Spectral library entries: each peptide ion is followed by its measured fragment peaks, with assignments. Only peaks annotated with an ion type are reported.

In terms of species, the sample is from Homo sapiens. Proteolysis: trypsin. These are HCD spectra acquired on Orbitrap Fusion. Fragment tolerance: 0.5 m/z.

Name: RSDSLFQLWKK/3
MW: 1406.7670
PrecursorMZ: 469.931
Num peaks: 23
120.17 349 F immonium
129.05 465 a1+ or y1-H2O+
147.03 203 y1+
159.08 266 W immonium
275.27 191 y2+
359.10 166 b3+
425.45 199 y6++
446.11 691 b4+
461.22 158 y3+
559.20 999 b5+
560.25 263 b5+ M+1
574.41 368 y4+
685.39 206 y5-NH3+
686.44 105 y5-NH3+ M+1
702.36 223 y5+
703.46 102 y5+ M+1
706.29 270 b6+
707.29 90 b6+ M+1
834.38 98 b7+
835.21 46 b7+ M+1
849.46 184 y6+
850.48 97 y6+ M+1
947.42 60 b8+
Reliability: 99%

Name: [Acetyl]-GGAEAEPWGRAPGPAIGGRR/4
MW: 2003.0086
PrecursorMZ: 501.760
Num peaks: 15
129.11 22 a2+
156.98 43 b2+
158.96 54 W immonium
166.03 53 y2++
175.07 49 y1+
200.04 198 a3+
228.15 107 b3+
357.22 24 b4+
392.15 28 y8++
582.34 441 y12++
602.32 999 b12-H2O++
639.53 522 b13++
654.37 166 b7+
723.97 50 b15++
789.24 142 y15++
Reliability: 99%

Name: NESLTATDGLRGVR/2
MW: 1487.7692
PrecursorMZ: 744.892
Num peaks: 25
175.20 380 y1+
216.27 93 a2+
226.15 69 b2-H2O+
244.18 256 b2+
313.27 171 y3-H2O+ or b3-H2O+
331.31 272 y3+
426.34 137 b4-H2O+
444.41 66 b4+
523.36 70 y10++
545.40 81 b5+
623.62 560 y12++
640.45 85 y6-NH3+
657.58 723 y6+
658.60 122 y6+ M+1
736.30 999 precursor-H2O++
832.46 154 b8+
856.59 141 y8-NH3+
944.57 75 y9+
1045.72 97 y10+
1140.64 132 b11-H2O+
1158.69 87 y11+ or b11+
1228.75 124 y12-NH3+
1286.74 86 a13+
1314.73 158 b13+
1315.72 59 b13+ M+1
Reliability: 99%

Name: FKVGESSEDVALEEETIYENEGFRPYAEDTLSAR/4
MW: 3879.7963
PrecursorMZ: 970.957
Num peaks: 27
157.14 28 y1-H2O+
259.09 33 b2-NH3+
276.27 47 b2+
490.24 28 b9++
547.39 83 y5+
548.28 24 y5+ M+1
561.47 37 b5+
575.48 28 b11++
639.82 38 y11++
696.57 28 b13++
713.49 25 y12++
742.20 105 y13++
863.70 218 y15++
928.24 262 y16++
979.52 51 b9+
980.49 31 b9+ M+1
1009.83 999 y17++
1066.34 340 y18++
1116.85 399 y19++
1149.58 121 b11+
1150.60 77 b11+ M+1
1181.41 226 y20++
1245.88 227 y21++
1262.66 77 b12+
1263.65 55 b12+ M+1
1310.48 156 y22++
1391.73 42 b13+
Reliability: 99%

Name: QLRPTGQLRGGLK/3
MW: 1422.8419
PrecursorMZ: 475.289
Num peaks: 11
147.33 322 y1+
374.46 45 y4+
398.48 52 b3+
513.98 114 y10++
582.91 240 b11++ or y11-H2O++
591.94 90 y11++
639.66 999 b12++
648.30 390 y12++
781.45 38 b7+
828.50 30 y8+
929.58 18 y9+
Reliability: 99%